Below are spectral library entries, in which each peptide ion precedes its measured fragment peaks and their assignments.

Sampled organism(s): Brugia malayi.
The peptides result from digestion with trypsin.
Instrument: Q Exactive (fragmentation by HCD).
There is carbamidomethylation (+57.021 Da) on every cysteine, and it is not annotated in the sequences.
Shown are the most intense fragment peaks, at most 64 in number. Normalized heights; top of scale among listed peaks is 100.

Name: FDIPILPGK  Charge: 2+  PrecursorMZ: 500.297
103.054;3%
118.040;2%
120.081;81% = immonium F
129.102;15% = y1-H2O
130.086;6% = y1-NH3
132.469;1%
147.112;17% = y1
154.936;1%
155.081;2% = int PG
169.724;2%
173.092;2%
183.149;39% = int IP-CO
183.156;2%
186.123;7% = y2-H2O
190.085;2%
191.118;3%
201.122;3%
204.134;27% = y2
211.143;31% = int IP
217.096;18%
235.107;30% = a2
263.102;51% = b2
283.175;4% = y3-H2O
301.186;100% = y3
312.707;20% = y6^2
324.227;9% = int IPI
330.180;3%
337.540;2%
354.047;2%
369.248;4% = y7^2
375.315;2%
376.186;2% = b3
382.761;2%
396.260;2% = y4-H2O
414.270;17% = y4
486.511;2%
527.353;2% = y5
624.405;59% = y6
737.487;11% = y7
813.367;2%
977.505;2%
How sure: 99%

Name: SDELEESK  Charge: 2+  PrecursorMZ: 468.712
101.071;8%
102.055;47% = immonium E
110.072;9%
112.040;5%
115.050;43%
115.087;6%
116.071;6%
120.081;6%
129.066;6%
129.102;77% = y1-H2O
130.086;36% = y1-NH3
131.082;22%
136.076;7%
141.102;7%
147.113;53% = y1
155.081;9%
157.061;100%
175.071;69% = a2
175.118;18%
179.017;6%
183.076;8%
185.056;6% = b2-H2O
186.124;9%
197.128;12%
200.103;9%
201.123;7%
203.066;59% = b2
204.134;7%
213.088;7%
215.139;35% = int EL-CO
216.134;11% = y2-H2O
217.082;19% = int ES
220.116;6%
226.156;9%
229.133;9%
234.145;72% = y2
241.081;10% = int EE-H2O
243.133;9% = int EL
243.148;9%
245.077;11% = int DE
258.145;6%
259.093;12% = int EE
280.165;10%
297.191;8%
332.108;30% = b3
345.177;24% = y3-H2O
348.188;8%
354.166;6%
363.187;13% = y3
372.321;5%
392.421;5%
397.965;6%
405.224;9%
460.211;73%
473.333;5%
474.219;25% = y4-H2O
492.229;36% = y4
579.738;8%
605.312;44% = y5
649.278;8%
716.339;9% = y6-H2O
734.360;42% = y6
737.406;7%
849.384;10% = y7
How sure: 99%

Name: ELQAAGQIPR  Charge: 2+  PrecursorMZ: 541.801
101.071;69% = immonium Q
102.055;12% = a1
110.071;15%
112.087;8% = immonium R-NH3
115.087;15% = int AA-CO
120.081;13%
129.066;28% = int AG
129.102;11%
131.118;5%
133.061;6%
136.075;12%
140.081;12%
141.065;10%
143.081;14% = int AA
143.118;6%
147.112;5%
154.097;12%
155.081;12%
158.092;14% = y1-NH3
169.060;7%
170.117;7%
172.108;7% = int QA-CO
173.128;5%
175.119;31% = y1
182.092;8%
183.076;6%
186.087;29% = int GQ
187.144;5%
197.128;64%
200.103;13% = int QA
207.112;6%
212.139;8%
215.139;61% = a2
217.129;8%
225.123;38% = b2-H2O
226.116;5%
228.133;6%
242.149;20% = int LQ
243.133;12% = b2
254.113;8%
255.144;49% = y2-NH3
257.124;21% = int AGQ
271.139;5% = int QAA
272.171;67% = y2
311.134;7%
325.186;7%
328.161;17% = int QAAG
353.181;74% = b3-H2O
368.228;5% = y3-NH3
371.192;12% = b3
379.196;6%
385.255;21% = y3
411.732;32%
424.217;27% = b4-H2O
438.209;5%
439.192;5%
495.254;9% = b5-H2O
513.312;11% = y4
553.310;5% = y5-NH3
570.334;94% = y5
641.371;82% = y6
712.408;100% = y7
823.441;16% = y8-NH3
840.466;34% = y8
How sure: 99%

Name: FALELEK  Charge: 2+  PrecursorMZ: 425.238
102.055;3% = immonium E
103.054;6%
110.071;1%
120.081;100% = immonium F
129.102;10% = y1-H2O
130.086;6% = y1-NH3
136.075;2%
147.112;7% = y1
157.133;7% = int AL-CO
185.128;6% = int AL
191.117;17% = a2
197.128;2%
201.123;5%
215.138;9% = int LE-CO
219.112;7% = b2
225.123;1% = int LE-H2O
240.133;3%
243.133;13% = int LE
258.144;8% = y2-H2O
276.154;5% = y2
314.170;4% = int ALE
356.217;2% = int LEL
389.238;6% = y3
500.270;2% = y4-H2O
518.280;4% = y4
631.364;16% = y5
702.401;10% = y6
How sure: 99%

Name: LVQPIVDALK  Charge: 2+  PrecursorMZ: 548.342
101.071;31% = immonium Q
119.050;9%
129.102;13% = y1-H2O
130.087;14% = y1-NH3
136.076;100%
147.113;20% = y1
157.134;10% = int AL-CO
167.082;4%
181.097;4%
183.149;16% = int PI-CO
185.129;7% = int AL
185.165;53% = a2
186.088;5%
195.077;7%
207.113;7%
208.108;8%
209.093;9%
211.144;12% = int PI
213.087;7%
213.160;23% = b2
215.103;4% = int VD
215.139;5%
228.134;7% = int VQ
235.108;8%
241.082;6%
243.134;8%
256.166;4%
259.092;4%
260.197;15% = y2
286.140;5% = int VDA
294.182;6%
299.138;5%
306.145;5%
310.212;4% = int PIV
312.119;4%
314.171;4%
319.132;4%
331.234;11% = y3
341.218;15% = b3
371.229;7%
378.236;5% = y7^2
385.209;5%
393.250;5%
397.209;4%
421.244;4% = b4-NH3
425.239;7% = int PIVD
433.261;33% = y8-H2O^2
442.264;5% = y8^2
446.261;17% = y4
496.277;8% = int PIVDA
502.324;5%
535.287;6%
545.331;11% = y5
573.361;10%
609.360;4% = int PIVDAL
644.399;15%
655.268;6%
658.412;9% = y6
755.467;65% = y7
807.462;16%
865.513;5% = y8-H2O
866.500;13% = y8-NH3
883.526;11% = y8
970.521;5%
How sure: 99%

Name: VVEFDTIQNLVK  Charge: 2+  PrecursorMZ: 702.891
101.071;8% = immonium Q
102.055;7% = immonium E
110.071;5%
120.081;49% = immonium F
129.102;13% = y1-H2O
130.065;4%
130.086;12% = y1-NH3
136.061;3%
136.075;14%
147.112;16% = y1
159.091;4%
171.149;100% = a2
175.086;3%
175.118;4%
183.112;4%
183.148;5%
185.164;5%
187.144;12% = int TI-CO
189.086;4% = int DT-CO
197.128;3% = int TI-H2O
198.087;4%
199.071;5% = int DT-H2O
199.143;54% = b2
200.138;8% = int NL-CO
201.122;12% = int VE-CO
215.138;4% = int TI
217.081;7% = int DT
225.097;7%
226.081;8%
228.133;8% = int NL
229.117;12% = int VE
231.112;20%
242.149;7% = int IQ
243.108;12% = int QN
246.180;10% = y2
249.122;12%
259.107;12%
263.102;6% = int FD
276.133;5%
284.159;4%
310.174;4% = b3-H2O
311.170;4%
312.154;5%
328.184;10% = b3
338.181;4%
339.165;6%
346.138;7% = int FDT-H2O
356.191;11% = int IQN
359.263;4% = y3
364.148;7% = int FDT
374.134;9%
457.170;6%
457.239;3% = b4-H2O
473.307;9% = y4
475.180;12%
584.337;4% = y5-NH3
601.365;16% = y5
685.350;4%
714.447;9% = y6
815.493;12% = y7
930.523;15% = y8
1077.590;24% = y9
1188.616;5% = y10-H2O
1206.633;26% = y10
How sure: 99%